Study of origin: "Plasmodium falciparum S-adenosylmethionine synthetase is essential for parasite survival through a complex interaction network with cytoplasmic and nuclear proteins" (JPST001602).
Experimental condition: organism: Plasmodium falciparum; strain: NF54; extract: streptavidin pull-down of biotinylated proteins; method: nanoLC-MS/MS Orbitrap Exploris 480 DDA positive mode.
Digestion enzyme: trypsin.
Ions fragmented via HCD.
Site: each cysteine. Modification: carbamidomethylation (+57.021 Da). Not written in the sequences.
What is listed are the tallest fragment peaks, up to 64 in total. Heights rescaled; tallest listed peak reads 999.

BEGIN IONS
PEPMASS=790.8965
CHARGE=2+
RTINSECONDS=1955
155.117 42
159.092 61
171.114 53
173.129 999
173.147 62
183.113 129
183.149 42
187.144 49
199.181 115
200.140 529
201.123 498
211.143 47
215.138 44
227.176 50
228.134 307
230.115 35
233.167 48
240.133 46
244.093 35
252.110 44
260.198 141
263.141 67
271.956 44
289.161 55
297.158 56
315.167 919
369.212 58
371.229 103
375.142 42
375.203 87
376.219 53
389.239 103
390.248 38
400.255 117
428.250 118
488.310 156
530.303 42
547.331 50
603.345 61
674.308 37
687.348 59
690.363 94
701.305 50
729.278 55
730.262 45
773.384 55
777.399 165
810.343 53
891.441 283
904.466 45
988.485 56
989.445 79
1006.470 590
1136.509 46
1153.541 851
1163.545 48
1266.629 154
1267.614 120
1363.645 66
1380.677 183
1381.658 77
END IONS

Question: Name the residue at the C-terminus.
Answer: K (lysine).

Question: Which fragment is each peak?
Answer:
a2	173.129
b2-H2O	183.113
internal IN-CO	200.140
b2	201.123
internal IN	228.134
y2	260.198
b3-H2O	297.158
b3	315.167
y3-H2O	371.229
internal NLF	375.203
y3	389.239
a4	400.255
b4	428.250
y4	488.310
y5	603.345
y6	690.363
y7	777.399
y8	891.441
y9-NH3	989.445
y9	1006.470
y10-NH3	1136.509
y10	1153.541
y11	1266.629
y12-NH3	1363.645
y12	1380.677

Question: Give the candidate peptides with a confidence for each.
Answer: SINLFDNSSDVEIK
Probability correct: 0.99

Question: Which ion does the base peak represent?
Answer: The signal at m/z 173.129 corresponds to a2, namely the first 2 residues (SI), charge 1+, minus CO.

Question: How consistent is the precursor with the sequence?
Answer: Since the calculated m/z is 790.8938, the error works out to +3.5 ppm.

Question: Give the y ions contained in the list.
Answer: y2, y3, y4, y5, y6, y7, y8, y9, y10, y11 and y12.